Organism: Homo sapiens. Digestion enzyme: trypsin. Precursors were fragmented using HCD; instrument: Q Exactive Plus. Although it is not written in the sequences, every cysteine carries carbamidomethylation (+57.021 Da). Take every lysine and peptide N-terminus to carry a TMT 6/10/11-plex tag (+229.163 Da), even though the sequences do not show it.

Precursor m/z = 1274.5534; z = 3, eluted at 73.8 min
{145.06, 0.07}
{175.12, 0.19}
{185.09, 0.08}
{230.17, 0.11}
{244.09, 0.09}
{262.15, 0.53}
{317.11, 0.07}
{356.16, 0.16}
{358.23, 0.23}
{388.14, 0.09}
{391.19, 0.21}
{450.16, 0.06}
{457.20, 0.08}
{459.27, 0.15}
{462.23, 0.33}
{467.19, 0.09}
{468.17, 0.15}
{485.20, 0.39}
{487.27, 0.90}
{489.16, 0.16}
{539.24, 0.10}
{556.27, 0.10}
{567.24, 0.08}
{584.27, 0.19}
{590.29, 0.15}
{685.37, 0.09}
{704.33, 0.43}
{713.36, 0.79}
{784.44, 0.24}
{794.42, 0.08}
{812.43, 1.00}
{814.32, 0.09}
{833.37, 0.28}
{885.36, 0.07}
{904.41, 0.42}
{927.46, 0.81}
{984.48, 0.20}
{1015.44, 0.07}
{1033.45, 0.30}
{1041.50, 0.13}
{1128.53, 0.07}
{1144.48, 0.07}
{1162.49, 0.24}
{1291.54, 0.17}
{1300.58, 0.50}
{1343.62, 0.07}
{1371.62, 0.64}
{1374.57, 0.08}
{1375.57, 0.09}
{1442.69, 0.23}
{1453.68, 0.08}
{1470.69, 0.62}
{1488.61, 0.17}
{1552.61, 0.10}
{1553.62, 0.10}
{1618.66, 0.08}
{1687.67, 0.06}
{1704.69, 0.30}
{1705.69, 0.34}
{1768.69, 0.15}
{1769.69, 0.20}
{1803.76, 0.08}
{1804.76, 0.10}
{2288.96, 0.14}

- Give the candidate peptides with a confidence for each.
  QEPEVN(deam)GGSGDAVPSGNEVSENM(ox)EEEAENQAESR
How sure: 99%

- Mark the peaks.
  812.43 = b5, 487.27 = b2, 927.46 = b6, 713.36 = b4, 1371.62 = b12, 1470.69 = b13, 262.15 = y2, 1300.58 = b11, 704.33 = y6, 904.41 = y8, 485.20 = int PSGNE, 1705.69 = y15-64 13C, 462.23 = y4, 1033.45 = y9, 1704.69 = y15-64, 833.37 = y7, 784.44 = a5, 1162.49 = y10, 358.23 = b1, 1442.69 = a13, 391.19 = y3, 984.48 = b7, 1769.69 = y15 13C, 584.27 = int PSGNEV, 175.12 = y1, 1488.61 = y13-64, 1291.54 = y11, 356.16 = int PSGN, 590.29 = y5, 459.27 = a2, 1768.69 = y15, 1041.50 = b8, 230.17 = intact tag, 1553.62 = y13 13C, 1804.76 = y16-64 13C, 1552.61 = y13, 1375.57 = y12-64 13C, 685.37 = a4, 244.09 = int NE, 388.14 = int SGNE, 1374.57 = y12-64, 794.42 = b5-18, 185.09 = int PS, 1803.76 = y16-64, 1343.62 = a12, 1128.53 = b9, 1144.48 = y10-18, 317.11 = int N(deam)GGS, 145.06 = int GS, 1015.44 = y9-18